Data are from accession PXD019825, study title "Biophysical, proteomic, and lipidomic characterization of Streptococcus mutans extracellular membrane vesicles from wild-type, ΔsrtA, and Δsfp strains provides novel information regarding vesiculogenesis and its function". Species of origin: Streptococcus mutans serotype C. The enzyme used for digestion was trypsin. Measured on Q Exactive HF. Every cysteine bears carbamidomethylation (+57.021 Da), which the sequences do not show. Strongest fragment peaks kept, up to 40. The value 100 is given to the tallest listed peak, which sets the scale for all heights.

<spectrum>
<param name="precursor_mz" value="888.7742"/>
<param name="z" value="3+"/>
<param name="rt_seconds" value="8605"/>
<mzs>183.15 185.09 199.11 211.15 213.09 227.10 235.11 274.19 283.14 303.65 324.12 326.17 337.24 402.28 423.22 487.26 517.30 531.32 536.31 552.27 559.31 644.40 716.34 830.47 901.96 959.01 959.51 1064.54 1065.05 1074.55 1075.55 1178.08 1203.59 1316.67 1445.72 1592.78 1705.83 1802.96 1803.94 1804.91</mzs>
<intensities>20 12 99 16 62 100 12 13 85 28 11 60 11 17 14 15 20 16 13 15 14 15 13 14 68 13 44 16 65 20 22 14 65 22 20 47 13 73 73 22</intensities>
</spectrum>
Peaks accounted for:
ion	m/z
y2 +VR	274.19
y3 +K	402.28
y4 +E	531.32
y5 +I	644.40
y6 +W	830.47
y7 +E	959.51
y8 +D	1074.55
y9 +E	1203.59
y10 +I	1316.67
y11 +E	1445.72
y12 +F	1592.78
y14 +PI	1802.96
y14^2	901.96
y17^2 +PDL	1064.54
b14	1705.83
a2	283.14
PDL internal	326.17
PDLP internal	423.22
y8 iso1	1075.55
Top candidate: YFPEPDLPIFEIEDEWIEKVR (confidence 90%)
Chemical formula: C127H182N26O37 | Precursor mass error: -5.7 ppm | Matched intensity: 50% | Bond coverage: 13 of 20 | From protein: Aspartyl/glutamyl-tRNA(Asn/Gln) amidotransferase subunit B (gatB, Q8DSG6) | Location: 271-291 | Precursor neutral mass: 2663.301 Da | Order taken from the database: Y1-E4, P5-L7, P8-I9, V20-R21